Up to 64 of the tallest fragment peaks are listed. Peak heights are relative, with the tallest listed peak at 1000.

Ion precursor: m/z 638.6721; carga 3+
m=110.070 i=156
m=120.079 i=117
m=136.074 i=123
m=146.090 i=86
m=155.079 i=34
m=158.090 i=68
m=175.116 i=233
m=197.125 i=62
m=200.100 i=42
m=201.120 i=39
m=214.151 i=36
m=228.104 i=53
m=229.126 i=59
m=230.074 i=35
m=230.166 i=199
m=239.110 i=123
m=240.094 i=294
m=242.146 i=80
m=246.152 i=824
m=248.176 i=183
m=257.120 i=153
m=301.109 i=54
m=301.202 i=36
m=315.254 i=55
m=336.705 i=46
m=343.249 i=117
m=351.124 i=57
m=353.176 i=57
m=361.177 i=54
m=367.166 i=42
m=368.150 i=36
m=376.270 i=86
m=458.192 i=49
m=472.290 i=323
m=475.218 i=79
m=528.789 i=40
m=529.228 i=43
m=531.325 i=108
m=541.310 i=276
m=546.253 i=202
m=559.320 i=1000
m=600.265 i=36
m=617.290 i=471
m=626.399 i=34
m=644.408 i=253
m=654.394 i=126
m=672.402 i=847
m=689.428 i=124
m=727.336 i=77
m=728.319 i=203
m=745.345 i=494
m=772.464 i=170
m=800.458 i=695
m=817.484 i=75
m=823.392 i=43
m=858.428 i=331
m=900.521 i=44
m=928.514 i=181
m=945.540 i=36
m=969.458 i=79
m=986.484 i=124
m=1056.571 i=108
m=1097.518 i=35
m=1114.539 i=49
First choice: [TMT6plex]-LESLQQQLQAANDAR 99%
PTMs: a TMT 6/10/11-plex tag on the N-terminus | Precursor error: -11.7 ppm | Species: Mus musculus | Order not shown by the fragments: none
Interpreted peaks: y1-NH3 158.090, y1 175.116, int QA 200.100, int SL 201.120, int LQ-CO 214.151, y2-NH3 229.126, int ND 230.074, whole tag 230.166, int LQ 242.146, y2 246.152, int QQ 257.120, int AND 301.109, a1 315.254, b1 343.249, y3 361.177, y4-NH3 458.192, b2 472.290, y4 475.218, y5-NH3 529.228, a3 531.325, b3-H2O 541.310, y5 546.253, b3 559.320, y6-NH3 600.265, y6 617.290, a4 644.408, b4-H2O 654.394, b4 672.402, y7-H2O 727.336, y7-NH3 728.319, y7 745.345, a5 772.464, b5 800.458, y8 858.428, a6 900.521, b6 928.514, y9-NH3 969.458, y9 986.484, b7 1056.571, y10-NH3 1097.518, y10 1114.539

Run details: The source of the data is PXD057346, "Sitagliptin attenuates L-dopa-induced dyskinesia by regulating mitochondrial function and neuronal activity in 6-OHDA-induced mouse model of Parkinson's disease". Sample organism: Mus musculus. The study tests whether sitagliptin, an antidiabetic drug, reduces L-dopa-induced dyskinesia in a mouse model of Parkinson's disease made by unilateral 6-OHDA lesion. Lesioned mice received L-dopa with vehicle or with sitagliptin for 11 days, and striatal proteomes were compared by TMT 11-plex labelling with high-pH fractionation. The sample: run type: fraction series; material: striatum; mixed conditions: vehicle + L-dopa and sitagliptin + L-dopa; fraction: fraction 05. enzyme=trypsin. Spectra from Orbitrap Exploris 240, fragmentation method HCD.